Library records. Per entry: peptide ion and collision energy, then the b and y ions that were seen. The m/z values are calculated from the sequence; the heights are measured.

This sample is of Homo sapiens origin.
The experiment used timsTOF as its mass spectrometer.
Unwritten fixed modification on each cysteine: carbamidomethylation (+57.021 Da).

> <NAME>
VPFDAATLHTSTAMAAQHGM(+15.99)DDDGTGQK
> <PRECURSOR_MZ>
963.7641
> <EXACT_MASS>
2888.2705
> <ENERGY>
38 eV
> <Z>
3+
MZ	abundance	assignment
490.262	46	y5
530.261	56	b5
601.298	54	b6
720.316	33	y7
815.430	31	b8
952.489	72	b9
954.457	92	b19^2
1037.931	57	y20^2
1085.488	100	b21^2
1176.459	34	y11
1180.516	40	y23^2
$$$$

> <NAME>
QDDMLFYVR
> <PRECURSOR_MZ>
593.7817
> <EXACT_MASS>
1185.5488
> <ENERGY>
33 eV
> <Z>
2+
MZ	abundance	assignment
274.187	29	y2
359.120	49	b3
437.251	38	y3
490.160	16	b4
584.319	100	y4
697.403	64	y5
828.444	43	y6
943.471	15	y7
1058.498	25	y8
$$$$

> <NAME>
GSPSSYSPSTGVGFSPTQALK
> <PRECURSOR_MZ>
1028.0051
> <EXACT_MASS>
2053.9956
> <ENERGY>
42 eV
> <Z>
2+
MZ	abundance	assignment
579.241	83	b6
657.393	76	y6
666.273	36	b7
744.425	58	y7
891.493	47	y8
948.515	63	y9
951.405	66	b10
1107.495	33	b12
1389.737	100	y14
1476.769	78	y15
$$$$

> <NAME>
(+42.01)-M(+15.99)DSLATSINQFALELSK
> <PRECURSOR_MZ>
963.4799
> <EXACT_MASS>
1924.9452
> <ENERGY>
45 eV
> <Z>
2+
MZ	abundance	assignment
305.080	68	b2
347.229	100	y3
392.112	45	b3
476.271	33	y4
505.196	33	b4
576.233	69	b5
589.356	37	y5
660.393	65	y6
677.281	23	b6
807.461	20	y7
935.520	38	y8
1049.563	27	y9
1119.499	21	b10
1162.647	14	y10
1249.679	30	y11
1266.567	27	b11
1350.726	70	y12
1421.763	41	y13
$$$$

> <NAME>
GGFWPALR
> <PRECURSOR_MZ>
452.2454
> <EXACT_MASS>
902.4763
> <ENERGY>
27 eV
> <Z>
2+
MZ	abundance	assignment
288.203	25	y2
359.240	57	y3
448.198	22	b4
456.293	100	y4
642.372	28	y5
789.441	36	y6
$$$$